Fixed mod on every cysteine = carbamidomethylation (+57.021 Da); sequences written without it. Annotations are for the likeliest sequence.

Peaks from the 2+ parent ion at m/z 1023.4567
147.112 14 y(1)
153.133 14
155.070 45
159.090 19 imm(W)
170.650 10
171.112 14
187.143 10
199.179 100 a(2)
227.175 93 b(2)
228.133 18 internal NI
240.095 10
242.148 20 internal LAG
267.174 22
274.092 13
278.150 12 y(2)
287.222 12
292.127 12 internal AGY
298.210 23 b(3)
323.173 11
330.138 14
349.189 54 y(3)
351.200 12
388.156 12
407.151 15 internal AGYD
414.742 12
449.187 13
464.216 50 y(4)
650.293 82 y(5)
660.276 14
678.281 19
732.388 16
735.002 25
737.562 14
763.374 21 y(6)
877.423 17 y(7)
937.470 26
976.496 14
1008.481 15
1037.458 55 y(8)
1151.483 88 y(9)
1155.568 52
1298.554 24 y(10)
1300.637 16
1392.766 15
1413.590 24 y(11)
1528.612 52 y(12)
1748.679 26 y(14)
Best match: LLAGYDDFNCNIWDAMK
Confidence: high, 99%
Chemical formula: C91H132N22O28S2; Protein: Guanine nucleotide-binding protein G(I)/G(S)/G(T) subunit beta-2 (GNB2, P62879); Protein positions: 285-301; Order not shown by the fragments: G4-Y5

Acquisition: Derived from Homo sapiens. Steady-state SILAC comparison of autophagy-deficient (Atg5 knockout) and wild-type primary human fibroblasts. Heavy-labeled wild-type cells with vector were mixed 1:1 with unlabeled Atg5-/- cells from quiescent cultures, then fractionated and analyzed by LC-MS/MS. Recorded for this sample: run type: fraction series; material: primary fibroblasts, quiescent; genotype: mixed 1:1: Atg5 knockout and wild type with vector; method: SILAC 13C6 Arg/Lys heavy (wild type) vs light (Atg5-/-), high-pH fractionation, Q Exactive; silac mix: heavy wild type plus vector, light Atg5-/-; fraction: fraction 6. Peptide fragmentation: HCD.